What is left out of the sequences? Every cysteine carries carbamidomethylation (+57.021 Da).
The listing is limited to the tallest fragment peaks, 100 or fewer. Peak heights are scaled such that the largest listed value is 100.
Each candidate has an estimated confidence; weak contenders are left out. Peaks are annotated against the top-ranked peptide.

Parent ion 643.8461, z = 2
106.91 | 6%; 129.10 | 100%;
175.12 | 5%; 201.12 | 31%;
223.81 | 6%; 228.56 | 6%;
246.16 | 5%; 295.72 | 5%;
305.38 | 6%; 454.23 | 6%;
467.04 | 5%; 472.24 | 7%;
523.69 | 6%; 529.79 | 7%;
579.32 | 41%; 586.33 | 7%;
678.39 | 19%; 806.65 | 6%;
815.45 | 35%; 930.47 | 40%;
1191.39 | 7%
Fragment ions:
- y1, 175.12
- a2, 201.12
- y2, 246.16
- b4-H2O, 454.23
- b4, 472.24
- y9^2+, 529.79
- y5, 579.32
- y10^2+, 586.33
- y6, 678.39
- y7, 815.45
- y8, 930.47
Peptide candidates:
1. DLKDHVYAVAR: 0.99
Elemental formula: C57H91N17O17
Error: -0.2 ppm
Share of listed intensity explained: 57%
Bond coverage: 8 of 10
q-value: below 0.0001
Protein: Uncharacterized protein (NVIE_029940, A0A060HV30)
Residues: 158-168
Protein's organism: Nitrososphaera viennensis
Observed mass: 1285.678 Da

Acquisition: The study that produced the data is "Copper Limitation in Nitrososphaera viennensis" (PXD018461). The sample comes from Nitrososphaera viennensis EN76. Recorded for this sample: strain: EN76; material: cells; treatment: copper limitation (TETA chelator); time: 13 days; extract: TRIzol protein extract. Digested with trypsin. The instrument was Q Exactive Plus. Note that fragments of known charge are reported as if singly charged.